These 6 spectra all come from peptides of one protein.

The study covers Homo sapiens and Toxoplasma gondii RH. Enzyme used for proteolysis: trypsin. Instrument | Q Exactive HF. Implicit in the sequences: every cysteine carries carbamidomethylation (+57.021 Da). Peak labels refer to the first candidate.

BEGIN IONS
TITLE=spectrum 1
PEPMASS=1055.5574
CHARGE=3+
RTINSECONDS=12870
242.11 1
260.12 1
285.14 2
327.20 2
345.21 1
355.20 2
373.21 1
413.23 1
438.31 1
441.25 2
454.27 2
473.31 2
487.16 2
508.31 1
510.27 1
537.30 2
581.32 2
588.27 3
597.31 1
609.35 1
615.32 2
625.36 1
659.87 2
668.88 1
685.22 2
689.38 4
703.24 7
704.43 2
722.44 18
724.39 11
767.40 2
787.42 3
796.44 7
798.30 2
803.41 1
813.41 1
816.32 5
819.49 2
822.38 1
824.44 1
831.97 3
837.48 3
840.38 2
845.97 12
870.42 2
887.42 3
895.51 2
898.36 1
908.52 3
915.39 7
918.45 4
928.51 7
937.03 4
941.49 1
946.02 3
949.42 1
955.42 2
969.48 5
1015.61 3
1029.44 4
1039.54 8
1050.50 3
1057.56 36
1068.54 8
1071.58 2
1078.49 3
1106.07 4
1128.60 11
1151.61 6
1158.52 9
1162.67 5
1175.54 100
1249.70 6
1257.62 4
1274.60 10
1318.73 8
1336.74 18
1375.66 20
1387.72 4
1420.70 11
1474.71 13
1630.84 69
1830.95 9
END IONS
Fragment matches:
* 285.14 = b2
* 327.20 = int. LVN
* 355.20 = int. PTGV
* 413.23 = b3
* 438.31 = int. KPVL
* 441.25 = int. PPVF
* 454.27 = int. PTGVV
* 473.31 = y4
* 487.16 = int. PCND
* 508.31 = b9 2+
* 510.27 = b4
* 588.27 = y10 2+
* 609.35 = b5
* 615.32 = int. PPVFSS
* 625.36 = b11 2+
* 659.87 = b12-H2O 2+
* 668.88 = b12 2+
* 689.38 = y6
* 703.24 = int. PCNDTD
* 704.43 = b6-H2O
* 722.44 = b6
* 787.42 = b15-H2O 2+
* 796.44 = b15 2+
* 819.49 = b7
* 845.97 = b16 2+
* 895.51 = b17 2+
* 918.45 = y8
* 937.03 = b18-H2O 2+
* 946.02 = b18 2+
* 1015.61 = b9
* 1078.49 = y9
* 1158.52 = y10-NH3
* 1162.67 = b10
* 1175.54 = y10
* 1249.70 = b11
* 1274.60 = y11
* 1318.73 = b12-H2O
* 1336.74 = b12
* 1375.66 = y12
* 1474.71 = y13
* 1630.84 = y15
First choice: HFKPVLPPVFSSPTGVVTVPCNDTDLVNK (0.99)

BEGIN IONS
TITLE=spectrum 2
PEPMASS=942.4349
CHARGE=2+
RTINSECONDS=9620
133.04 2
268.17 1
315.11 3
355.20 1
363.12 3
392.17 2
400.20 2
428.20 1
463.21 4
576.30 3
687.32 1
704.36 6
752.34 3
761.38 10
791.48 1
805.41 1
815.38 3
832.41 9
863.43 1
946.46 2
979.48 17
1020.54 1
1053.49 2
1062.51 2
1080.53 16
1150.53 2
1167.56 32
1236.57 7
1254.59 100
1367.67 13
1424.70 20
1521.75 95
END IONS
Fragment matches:
* 133.04 = imm. C(cam)
* 268.17 = int. PGI
* 315.11 = int. CPG
* 355.20 = int. PGIS
* 363.12 = b3
* 392.17 = y3
* 428.20 = int. CPGI
* 463.21 = y4
* 576.30 = y5
* 687.32 = y6-NH3
* 704.36 = y6
* 761.38 = y14 2+
* 815.38 = y7-NH3
* 832.41 = y7
* 979.48 = y8
* 1062.51 = y9-H2O
* 1080.53 = y9
* 1150.53 = y10-NH3
* 1167.56 = y10
* 1236.57 = y11-H2O
* 1254.59 = y11
* 1367.67 = y12
* 1424.70 = y13
* 1521.75 = y14
First choice: AMCPGISSTFQQLAGCR (0.99)

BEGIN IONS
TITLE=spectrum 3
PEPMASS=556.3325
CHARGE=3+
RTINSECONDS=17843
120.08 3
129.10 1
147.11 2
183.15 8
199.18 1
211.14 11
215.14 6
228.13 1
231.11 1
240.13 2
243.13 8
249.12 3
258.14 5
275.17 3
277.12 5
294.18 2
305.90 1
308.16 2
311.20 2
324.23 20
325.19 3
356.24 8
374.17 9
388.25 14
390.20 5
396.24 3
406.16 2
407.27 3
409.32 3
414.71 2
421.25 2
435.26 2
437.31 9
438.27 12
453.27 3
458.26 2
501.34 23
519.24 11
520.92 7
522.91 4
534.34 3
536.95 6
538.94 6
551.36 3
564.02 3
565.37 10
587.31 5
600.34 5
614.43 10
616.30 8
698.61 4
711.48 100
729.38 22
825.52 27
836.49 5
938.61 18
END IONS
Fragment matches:
* 120.08 = imm. F
* 129.10 = y1-H2O
* 147.11 = y1
* 183.15 = int. PL-CO
* 211.14 = int. PL
* 215.14 = a2
* 228.13 = int. LN
* 243.13 = b2
* 249.12 = int. EF-CO
* 258.14 = y2-NH3
* 275.17 = y2
* 277.12 = int. EF
* 324.23 = int. PLL
* 325.19 = int. LNP
* 356.24 = y6 2+
* 374.17 = int. FEP
* 388.25 = y3
* 390.20 = b3
* 406.16 = int. EFE
* 437.31 = int. PLLL
* 453.27 = int. EPLL
* 501.34 = y4
* 519.24 = b4
* 565.37 = int. PLLLQ
* 614.43 = y5
* 616.30 = b5
* 711.48 = y6
* 729.38 = b6
* 825.52 = y7
* 938.61 = y8
First choice: LEFEPLLNPLLLQK (0.99)

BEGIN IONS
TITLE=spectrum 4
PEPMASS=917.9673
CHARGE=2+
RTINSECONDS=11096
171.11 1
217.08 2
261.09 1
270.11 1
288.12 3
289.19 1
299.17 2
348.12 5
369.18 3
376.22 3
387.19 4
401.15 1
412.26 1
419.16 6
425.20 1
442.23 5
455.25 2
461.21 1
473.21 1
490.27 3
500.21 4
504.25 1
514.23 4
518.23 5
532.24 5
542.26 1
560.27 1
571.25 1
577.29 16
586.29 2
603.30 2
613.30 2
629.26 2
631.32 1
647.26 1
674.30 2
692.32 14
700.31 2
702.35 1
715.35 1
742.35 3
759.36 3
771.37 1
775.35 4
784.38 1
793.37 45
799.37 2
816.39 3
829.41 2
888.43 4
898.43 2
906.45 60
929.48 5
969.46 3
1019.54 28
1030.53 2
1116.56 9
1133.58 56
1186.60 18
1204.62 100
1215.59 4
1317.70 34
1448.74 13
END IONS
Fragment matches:
* 171.11 = b2
* 217.08 = int. SE
* 261.09 = int. EM
* 270.11 = int. ASE-H2O
* 288.12 = int. ASE
* 289.19 = y3
* 299.17 = int. IAN
* 348.12 = int. SEM
* 369.18 = b4-H2O
* 376.22 = y4
* 387.19 = b4
* 412.26 = int. IANL
* 419.16 = int. ASEM
* 461.21 = int. SEMI
* 490.27 = y5
* 500.21 = b5-H2O
* 518.23 = b5
* 560.27 = y6-NH3
* 577.29 = y6
* 613.30 = b6-H2O
* 692.32 = y7
* 702.35 = b7
* 775.35 = y8-H2O
* 793.37 = y8
* 799.37 = b8-NH3
* 816.39 = b8
* 888.43 = y9-H2O
* 906.45 = y9
* 929.48 = b9
* 1019.54 = y10
* 1116.56 = y11-NH3
* 1133.58 = y11
* 1204.62 = y12
* 1317.70 = y13
* 1448.74 = y14
First choice: VASEMIANLLTDSNSAAK (0.99)

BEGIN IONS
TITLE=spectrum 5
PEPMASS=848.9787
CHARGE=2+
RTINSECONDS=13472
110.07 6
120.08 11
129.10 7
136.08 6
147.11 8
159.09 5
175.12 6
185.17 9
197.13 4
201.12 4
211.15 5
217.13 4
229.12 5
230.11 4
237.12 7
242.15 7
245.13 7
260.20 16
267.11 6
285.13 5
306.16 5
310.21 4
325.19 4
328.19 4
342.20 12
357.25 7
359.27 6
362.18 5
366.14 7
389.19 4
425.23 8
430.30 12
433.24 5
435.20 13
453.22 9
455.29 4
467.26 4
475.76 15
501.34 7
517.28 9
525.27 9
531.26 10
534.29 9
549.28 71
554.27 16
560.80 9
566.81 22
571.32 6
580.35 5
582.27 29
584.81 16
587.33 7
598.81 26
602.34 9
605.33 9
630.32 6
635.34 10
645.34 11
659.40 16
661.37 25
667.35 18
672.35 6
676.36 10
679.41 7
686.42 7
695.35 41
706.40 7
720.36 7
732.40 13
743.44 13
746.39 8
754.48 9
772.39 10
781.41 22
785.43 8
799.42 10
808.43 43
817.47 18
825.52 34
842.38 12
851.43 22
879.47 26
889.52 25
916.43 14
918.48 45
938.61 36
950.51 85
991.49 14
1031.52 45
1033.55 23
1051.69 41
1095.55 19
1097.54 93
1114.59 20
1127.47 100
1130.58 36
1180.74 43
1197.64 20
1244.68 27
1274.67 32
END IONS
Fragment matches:
* 110.07 = imm. H
* 120.08 = imm. F
* 129.10 = y1-H2O
* 147.11 = y1
* 217.13 = a2
* 242.15 = int. VAA
* 245.13 = b2
* 260.20 = y2
* 306.16 = int. PAH
* 359.27 = y3
* 389.19 = int. AAM(ox)V
* 425.23 = a4
* 430.30 = y4
* 435.20 = int. PAHE
* 453.22 = b4
* 475.76 = b9 2+
* 501.34 = y5
* 549.28 = b10 2+
* 554.27 = a5
* 582.27 = b5
* 598.81 = b11 2+
* 661.37 = int. PAHELI
* 667.35 = a6
* 695.35 = b6
* 808.43 = b7
* 825.52 = y9-CH4SO
* 879.47 = b8
* 889.52 = y9
* 938.61 = y10-CH4SO
* 950.51 = b9
* 1033.55 = b10-CH4SO
* 1051.69 = y11-CH4SO
* 1097.54 = b10
* 1180.74 = y12-CH4SO
First choice: FPAHELIAAM(ox)VAAVLK (0.99)
Likely interfering peptide: LVELLVDCASQLPLK (2+, m/z 849.48): b3 342.20, y3 357.25, b4 455.29, y9 1031.52, y10 1130.58

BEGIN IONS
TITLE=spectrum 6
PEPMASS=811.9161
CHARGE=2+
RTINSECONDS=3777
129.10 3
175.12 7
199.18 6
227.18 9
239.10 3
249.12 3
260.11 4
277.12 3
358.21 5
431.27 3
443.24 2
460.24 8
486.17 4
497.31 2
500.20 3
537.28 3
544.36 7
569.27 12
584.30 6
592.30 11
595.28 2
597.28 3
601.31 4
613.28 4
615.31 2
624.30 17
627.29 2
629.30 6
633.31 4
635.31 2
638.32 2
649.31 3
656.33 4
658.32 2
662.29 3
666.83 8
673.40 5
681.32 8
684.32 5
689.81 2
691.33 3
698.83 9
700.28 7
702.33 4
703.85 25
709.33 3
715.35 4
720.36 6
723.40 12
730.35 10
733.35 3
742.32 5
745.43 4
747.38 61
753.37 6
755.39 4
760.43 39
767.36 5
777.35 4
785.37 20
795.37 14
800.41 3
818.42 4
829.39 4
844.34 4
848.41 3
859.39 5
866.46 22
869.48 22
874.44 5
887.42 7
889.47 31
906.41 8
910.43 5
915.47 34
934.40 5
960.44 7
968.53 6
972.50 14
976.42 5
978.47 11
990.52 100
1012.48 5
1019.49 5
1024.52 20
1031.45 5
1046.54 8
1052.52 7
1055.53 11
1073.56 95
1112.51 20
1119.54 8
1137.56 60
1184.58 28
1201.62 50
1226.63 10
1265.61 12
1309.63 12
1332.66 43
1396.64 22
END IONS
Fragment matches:
* 175.12 = y1
* 199.18 = a2
* 227.18 = b2
* 431.27 = y3
* 544.36 = y4
* 624.30 = y10-H2O 2+
* 633.31 = b5
* 666.83 = y11-CH4SO 2+
* 673.40 = y5
* 698.83 = y11 2+
* 760.43 = y6
* 889.47 = y7
* 990.52 = y8
* 1073.56 = y9-CH4SO
* 1119.54 = y9-H2O
* 1137.56 = y9
* 1201.62 = y10-CH4SO
* 1265.61 = y10
* 1332.66 = y11-CH4SO
First choice: LLMQM(ox)TESELQKR (0.99)

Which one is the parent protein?
Pyrophosphate--fructose 6-phosphate 1-phosphotransferase (BN1205_067980, B9Q857, Toxoplasma gondii).

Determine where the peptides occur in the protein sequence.
HFKPVLPPVFSSPTGVVTVPCNDTDLVNK (55-83), LLMQMTESELQKR (439-451), LEFEPLLNPLLLQK (610-623), AMCPGISSTFQQLAGCR (836-852), VASEMIANLLTDSNSAAK (862-879), FPAHELIAAMVAAVLK (1026-1041).

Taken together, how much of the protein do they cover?
The sequence coverage is 107 of 1225 residues, equal to 9%.